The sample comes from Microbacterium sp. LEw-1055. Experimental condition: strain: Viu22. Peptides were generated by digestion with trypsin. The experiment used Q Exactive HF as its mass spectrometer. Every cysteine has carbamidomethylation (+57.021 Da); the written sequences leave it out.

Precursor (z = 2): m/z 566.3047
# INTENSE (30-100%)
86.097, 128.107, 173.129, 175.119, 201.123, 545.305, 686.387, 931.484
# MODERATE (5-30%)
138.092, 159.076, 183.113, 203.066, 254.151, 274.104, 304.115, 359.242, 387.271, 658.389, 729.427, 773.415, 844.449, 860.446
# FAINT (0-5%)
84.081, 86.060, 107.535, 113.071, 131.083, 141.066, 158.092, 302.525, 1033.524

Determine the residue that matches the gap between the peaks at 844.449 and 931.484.
Measured gap 87.035 versus residue mass 87.032: a match to serine (S).

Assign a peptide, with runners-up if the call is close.
VTSDALGEIAR (99%)

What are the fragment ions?
Imm-L/I = 86.097, y1-17 = 158.092, a2 = 173.129, y1 = 175.119, b2-18 = 183.113, b2 = 201.123, SD internal = 203.066, SDA internal = 274.104, TSD internal = 304.115, y3 = 359.242, y5 = 545.305, y6 = 658.389, y7 = 729.427, y8 = 844.449, y9 = 931.484
Looks chimeric with: GTLSSPSDLVR, charge 2, m/z 566.30; its peaks: b2 = 159.076, y3 = 387.271, y6 = 686.387, y7 = 773.415, y8 = 860.446